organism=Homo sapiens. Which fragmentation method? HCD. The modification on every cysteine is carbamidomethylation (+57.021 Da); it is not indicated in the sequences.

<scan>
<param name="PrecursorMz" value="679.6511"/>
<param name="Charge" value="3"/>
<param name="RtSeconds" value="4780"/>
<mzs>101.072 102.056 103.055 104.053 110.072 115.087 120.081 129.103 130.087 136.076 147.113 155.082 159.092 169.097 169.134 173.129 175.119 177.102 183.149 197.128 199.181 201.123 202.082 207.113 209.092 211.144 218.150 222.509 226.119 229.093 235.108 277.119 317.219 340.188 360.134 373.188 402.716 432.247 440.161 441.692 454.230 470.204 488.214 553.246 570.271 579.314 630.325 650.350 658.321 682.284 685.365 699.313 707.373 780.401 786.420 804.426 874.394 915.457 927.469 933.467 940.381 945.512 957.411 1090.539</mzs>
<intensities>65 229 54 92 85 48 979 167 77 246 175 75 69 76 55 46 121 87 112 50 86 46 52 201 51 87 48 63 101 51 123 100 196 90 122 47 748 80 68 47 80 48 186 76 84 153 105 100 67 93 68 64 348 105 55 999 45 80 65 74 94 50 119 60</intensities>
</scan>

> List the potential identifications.
#1 MGGNPLENSGFEPGAFDGLK (99%)

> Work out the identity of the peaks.
102.056 -> Imm-E, 104.053 -> Imm-M, 120.081 -> Imm-F, 129.103 -> y1-H2O, 130.087 -> y1-NH3, 147.113 -> y1, 155.082 -> internal PG, 183.149 -> internal PL-CO, 202.082 -> internal NS, 211.144 -> internal PL, 226.119 -> internal PGA, 229.093 -> internal GGN, 277.119 -> internal FE, 317.219 -> y3, 340.188 -> internal PLE, 360.134 -> b4, 373.188 -> internal PGAF, 402.716 -> y8++, 432.247 -> y4, 440.161 -> b5-NH3, 454.230 -> internal NPLE, 488.214 -> internal PGAFD, 553.246 -> b6-NH3, 570.271 -> b6, 579.314 -> y5, 650.350 -> y6, 682.284 -> b7-NH3, 699.313 -> b7, 707.373 -> y7, 786.420 -> y8-H2O, 804.426 -> y8, 915.457 -> y9-H2O, 933.467 -> y9, 940.381 -> b10-NH3, 957.411 -> b10

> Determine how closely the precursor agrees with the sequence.
Error +0.3 ppm vs. calculated m/z 679.6509.

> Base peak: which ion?
The annotation at m/z 804.426 is y8, which stands for the last 8 residues (PGAFDGLK), charge 1+.

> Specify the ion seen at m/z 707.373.
The ion y7 accounts for m/z 707.373: the last 7 residues (GAFDGLK), charge 1+.